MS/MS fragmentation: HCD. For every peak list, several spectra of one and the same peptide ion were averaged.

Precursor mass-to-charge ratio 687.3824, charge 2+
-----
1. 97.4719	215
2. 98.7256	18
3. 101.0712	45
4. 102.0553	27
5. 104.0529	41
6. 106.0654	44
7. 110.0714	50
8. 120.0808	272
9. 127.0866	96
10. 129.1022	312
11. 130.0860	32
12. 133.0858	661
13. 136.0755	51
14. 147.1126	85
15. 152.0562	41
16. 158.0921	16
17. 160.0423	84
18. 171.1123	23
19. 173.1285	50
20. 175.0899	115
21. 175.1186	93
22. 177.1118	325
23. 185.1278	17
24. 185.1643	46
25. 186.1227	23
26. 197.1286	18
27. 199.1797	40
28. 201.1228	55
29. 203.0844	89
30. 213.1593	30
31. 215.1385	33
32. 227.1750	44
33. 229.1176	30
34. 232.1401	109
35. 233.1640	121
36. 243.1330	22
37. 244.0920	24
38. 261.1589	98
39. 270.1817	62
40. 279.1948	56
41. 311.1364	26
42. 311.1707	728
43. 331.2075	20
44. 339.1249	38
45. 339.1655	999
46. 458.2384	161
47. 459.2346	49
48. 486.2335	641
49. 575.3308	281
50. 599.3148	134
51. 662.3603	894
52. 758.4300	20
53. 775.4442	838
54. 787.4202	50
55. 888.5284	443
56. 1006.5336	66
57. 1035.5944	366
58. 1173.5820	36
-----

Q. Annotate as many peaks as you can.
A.
120.0808 immonium F
158.0921 y1-NH3
173.1285 int. IS-CO
175.1186 y1
199.1797 int. LI-CO
201.1228 int. IS
227.1750 int. LI
232.1401 y2
233.1640 int. FL-CO
261.1589 int. FL
311.1707 a4
331.2075 y3
339.1655 b4
458.2384 a5
459.2346 a5 iso1
486.2335 b5
575.3308 y5
599.3148 b6
662.3603 y6
775.4442 y7
888.5284 y8
1035.5944 y9

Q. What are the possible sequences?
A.
  E(pyro)AGVFLISPFVGR, probability 99%

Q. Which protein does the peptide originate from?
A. Transaldolase B (talB, P0A870), residues 169 to 181 (not unique: other genes encoding it, 1).

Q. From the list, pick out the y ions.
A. y1, y2, y3, y5, y6, y7, y8 and y9.